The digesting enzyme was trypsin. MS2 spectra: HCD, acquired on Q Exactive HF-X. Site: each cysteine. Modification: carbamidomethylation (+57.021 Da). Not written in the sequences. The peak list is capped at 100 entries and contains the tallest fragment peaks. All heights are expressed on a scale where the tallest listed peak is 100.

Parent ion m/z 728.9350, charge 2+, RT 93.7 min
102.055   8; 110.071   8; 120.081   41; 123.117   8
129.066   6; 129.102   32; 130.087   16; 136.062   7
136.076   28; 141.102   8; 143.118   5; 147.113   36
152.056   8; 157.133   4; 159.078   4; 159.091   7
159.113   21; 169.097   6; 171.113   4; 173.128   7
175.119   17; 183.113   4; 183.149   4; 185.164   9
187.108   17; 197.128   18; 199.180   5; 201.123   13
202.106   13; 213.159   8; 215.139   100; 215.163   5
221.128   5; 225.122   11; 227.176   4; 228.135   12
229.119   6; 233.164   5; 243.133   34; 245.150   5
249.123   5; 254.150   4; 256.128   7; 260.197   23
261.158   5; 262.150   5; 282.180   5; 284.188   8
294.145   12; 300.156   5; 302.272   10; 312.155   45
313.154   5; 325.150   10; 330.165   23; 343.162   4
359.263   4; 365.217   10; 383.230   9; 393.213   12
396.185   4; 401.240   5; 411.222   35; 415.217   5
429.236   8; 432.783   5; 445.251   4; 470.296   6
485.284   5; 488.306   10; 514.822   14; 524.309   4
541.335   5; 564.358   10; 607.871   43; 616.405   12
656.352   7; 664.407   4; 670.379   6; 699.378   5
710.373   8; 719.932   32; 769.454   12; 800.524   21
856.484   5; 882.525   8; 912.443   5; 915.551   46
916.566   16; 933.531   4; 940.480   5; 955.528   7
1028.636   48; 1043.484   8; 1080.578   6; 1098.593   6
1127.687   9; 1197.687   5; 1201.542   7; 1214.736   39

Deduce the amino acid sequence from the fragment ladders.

For precursor m/z 728.9350 and charge 2+: neutral mass 1455.855 Da.

y series, C-terminal end first, starting from the mass of water plus a proton (19.018):
y1 147.113: +128.095 = K
y2 260.197: +113.084 = L/I
y3 359.263: +99.066 = V
y4 488.306: +129.043 = E
y5 616.405: +128.099 = K
y7 800.524: +184.119 = a mass that would fit A + L/I
y8 915.551: +115.027 = D
y9 1028.636: +113.085 = L/I
y10 1127.687: +99.051 = V
y11 1214.736: +87.049 = S
Final y -> MH+: 242.13 = a mass that would fit E + L/I, or K + N

Start at 1.007 (a proton) and follow the b series from the N-terminus:
b2 243.133: +242.126 = a mass that would fit E + L/I, or K + N
b3 330.165: +87.032 = S
b4 429.236: +99.071 = V
b 1098.593: +669.357 = an open gap
From the last b ion to the whole peptide (MH+, less water): 340.26 = an open gap

From these steps alone: <gap 242.126>SVLD<gap 184.119>KEVLK. Mass does not tell L from I, so L stands for either.

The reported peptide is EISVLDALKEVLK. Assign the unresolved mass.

EI weighs 242.127, for the gap of 242.126.
AL weighs 184.121, for the gap of 184.119.
The whole peptide comes to 1455.855 Da, against 1455.855 measured.

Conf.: 99%
Assigned peaks: a1 102.06; y1-18 129.10; y1-17 130.09; y1 147.11; internal-SV-28 159.11; internal-SV-18 169.10; internal-IS-28 173.13; internal-IS-18 183.11; internal-VL-28 185.16; internal-SV 187.11; internal-IS 201.12; internal-VL 213.16; a2 215.14; b2-18 225.12; internal-LD 229.12; b2 243.13; y2 260.20; internal-LDA 300.16; b3-18 312.16; b3 330.17; y3 359.26; a4 401.24; b4-18 411.22; internal-SVLD 415.22; b4 429.24; y4-18 470.30; b9^2 485.28; y4 488.31; y9^2 514.82; b5-18 524.31; y10^2 564.36; y11^2 607.87; y5 616.41; y12^2 664.41; b7-18 710.37; parent-18^2 719.93; y7 800.52; y8 915.55; y9 1028.64; b10-18 1080.58; b10 1098.59; y10 1127.69; b11 1197.69; y11 1214.74